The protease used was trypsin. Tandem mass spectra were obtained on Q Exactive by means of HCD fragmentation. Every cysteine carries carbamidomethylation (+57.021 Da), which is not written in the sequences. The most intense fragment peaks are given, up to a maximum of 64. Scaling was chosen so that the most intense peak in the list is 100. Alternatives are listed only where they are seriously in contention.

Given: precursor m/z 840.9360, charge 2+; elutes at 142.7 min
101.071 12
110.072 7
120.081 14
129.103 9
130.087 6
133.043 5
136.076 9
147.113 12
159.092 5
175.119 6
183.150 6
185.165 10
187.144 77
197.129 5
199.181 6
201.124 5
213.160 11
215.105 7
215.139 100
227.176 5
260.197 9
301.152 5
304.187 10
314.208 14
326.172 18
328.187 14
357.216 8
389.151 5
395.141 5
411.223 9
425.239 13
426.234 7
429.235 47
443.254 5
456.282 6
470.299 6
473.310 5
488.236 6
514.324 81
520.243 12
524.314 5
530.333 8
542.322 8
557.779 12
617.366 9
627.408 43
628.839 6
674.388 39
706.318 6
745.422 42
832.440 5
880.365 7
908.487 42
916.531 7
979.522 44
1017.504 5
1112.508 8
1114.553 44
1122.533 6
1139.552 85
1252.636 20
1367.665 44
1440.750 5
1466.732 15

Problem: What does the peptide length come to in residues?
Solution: Peptide length = 16 residues.

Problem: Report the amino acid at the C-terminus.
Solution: K, that is, lysine.

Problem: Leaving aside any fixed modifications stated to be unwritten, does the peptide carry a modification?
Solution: The answer is no.

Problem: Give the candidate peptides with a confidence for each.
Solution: TLVDICAYAGSGNVLK [near certain, 99%]

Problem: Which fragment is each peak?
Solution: 147.113 = y1, 260.197 = y2, 473.310 = y4, 530.333 = y5, 617.366 = y6, 674.388 = y7, 745.422 = y8, 908.487 = y9, 979.522 = y10, 1139.552 = y11, 1252.636 = y12, 1367.665 = y13, 1466.732 = y14, 215.139 = b2, 314.208 = b3, 429.235 = b4, 542.322 = b5, 129.103 = y1-H2O, 130.087 = y1-NH3, 456.282 = y4-NH3, 1122.533 = y11-NH3, 197.129 = b2-H2O, 411.223 = b4-H2O, 524.314 = b5-H2O, 187.144 = a2, 514.324 = a5, 185.165 = LV-CO internal, 213.160 = LV internal, 328.187 = LVD internal, 389.151 = DIC internal, 395.141 = CAY internal, 133.043 = C(cam) immonium, 136.076 = Y immonium